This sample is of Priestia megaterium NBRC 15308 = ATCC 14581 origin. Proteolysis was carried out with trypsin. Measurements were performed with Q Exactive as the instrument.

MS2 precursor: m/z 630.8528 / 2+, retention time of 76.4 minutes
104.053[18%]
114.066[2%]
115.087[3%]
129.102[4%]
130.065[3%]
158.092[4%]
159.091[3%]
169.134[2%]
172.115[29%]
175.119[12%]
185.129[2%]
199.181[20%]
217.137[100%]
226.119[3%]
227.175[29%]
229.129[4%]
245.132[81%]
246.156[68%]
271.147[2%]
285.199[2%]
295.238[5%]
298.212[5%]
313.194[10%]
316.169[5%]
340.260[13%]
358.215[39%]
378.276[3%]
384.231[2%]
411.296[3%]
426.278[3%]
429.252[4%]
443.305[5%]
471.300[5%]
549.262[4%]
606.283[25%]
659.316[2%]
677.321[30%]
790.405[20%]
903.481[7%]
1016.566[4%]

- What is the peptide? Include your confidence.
  MILLLAGTSDAR
Confidence in the match: 99%

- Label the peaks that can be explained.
  imm. M at 104.053, y1-17 at 158.092, y1 at 175.119, LA internal at 185.129, IL-28 internal at 199.181, a2 at 217.137, IL internal at 227.175, y2-17 at 229.129, b2 at 245.132, y2 at 246.156, LLA internal at 298.212, ILL internal at 340.260, b3 at 358.215, LLLA internal at 411.296, a4 at 443.305, b4 at 471.300, y5 at 549.262, y6 at 606.283, y7-18 at 659.316, y7 at 677.321, y8 at 790.405, y9 at 903.481, y10 at 1016.566

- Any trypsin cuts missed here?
  No site was missed.

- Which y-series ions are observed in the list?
  y1, y2, y5, y6, y7, y8, y9 and y10.

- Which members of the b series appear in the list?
  b2, b3 and b4.

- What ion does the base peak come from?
  The peak at m/z 217.137 belongs to a2, i.e. the first 2 residues (MI), charge 1+, minus CO.